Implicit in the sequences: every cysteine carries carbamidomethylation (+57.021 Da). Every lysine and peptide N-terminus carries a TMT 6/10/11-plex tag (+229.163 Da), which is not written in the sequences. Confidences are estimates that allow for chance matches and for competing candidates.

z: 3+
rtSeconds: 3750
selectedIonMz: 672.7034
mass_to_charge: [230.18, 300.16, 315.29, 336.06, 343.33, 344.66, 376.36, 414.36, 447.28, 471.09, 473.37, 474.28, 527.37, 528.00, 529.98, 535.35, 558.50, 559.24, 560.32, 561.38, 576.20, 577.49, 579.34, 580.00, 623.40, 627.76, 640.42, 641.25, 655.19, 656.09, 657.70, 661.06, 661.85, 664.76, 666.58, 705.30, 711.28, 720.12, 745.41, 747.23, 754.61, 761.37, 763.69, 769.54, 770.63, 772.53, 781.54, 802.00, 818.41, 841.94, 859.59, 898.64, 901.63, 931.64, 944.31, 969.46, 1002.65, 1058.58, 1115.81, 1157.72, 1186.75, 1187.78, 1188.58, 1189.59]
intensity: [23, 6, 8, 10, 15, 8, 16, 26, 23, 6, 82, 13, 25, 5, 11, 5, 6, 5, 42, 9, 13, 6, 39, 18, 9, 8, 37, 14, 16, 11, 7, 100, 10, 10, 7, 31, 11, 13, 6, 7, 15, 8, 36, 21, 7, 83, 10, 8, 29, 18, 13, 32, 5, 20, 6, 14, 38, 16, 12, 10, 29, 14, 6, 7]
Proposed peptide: FFVGTYNVNGQSPK (0.99)
Mods: only the fixed ones | Chemical formula: C88[13C]8H144N20[15N]2O25 | Theoretical neutral mass: 2015.0882 Da | Error: +0.1 ppm | Intensity explained: 37% | Source protein: Type II inositol 1,4,5-trisphosphate 5-phosphatase (Inpp5b, Q8K337) | Residues: 347-360 | Taxon: Mus musculus
Fragment ions: 772.53: b12++, 473.37: y2, 560.32: y3, 579.34: b8++, 763.69: b12-H2O++, 376.36: y1, 1058.58: b7, 859.59: y6, 474.28: y2 isotope, 720.12: b11-H2O++, 529.98: b7++, 664.76: b10++, 781.54: b5, 1157.72: b8, 561.38: y3 isotope, 623.40: b3, 747.23: y12++, 944.31: b6, 745.41: y5, 528.00: y8-H2O++

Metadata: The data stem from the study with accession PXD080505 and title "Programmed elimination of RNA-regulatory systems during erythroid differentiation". The study covers Homo sapiens and Mus musculus. Sorted reticulocytes lysed in urea, reduced/alkylated, chloroform-methanol precipitated, Trypsin/LysC digested, TMT labeled, pooled, basic pH reversed-phase fractionated (12 fractions), nanoLC on Accucore C18, Orbitrap Lumos/Ascend with FAIMS in SPS-MS3 mode. Sample details: material: sorted blood reticulocytes; method: TMT multiplexed, SPS-MS3 with FAIMS; fraction: BPRP fraction 10. Proteins were digested with trypsin. Precursors were fragmented using CID. MS2 resolution: low (0.5 m/z tolerance).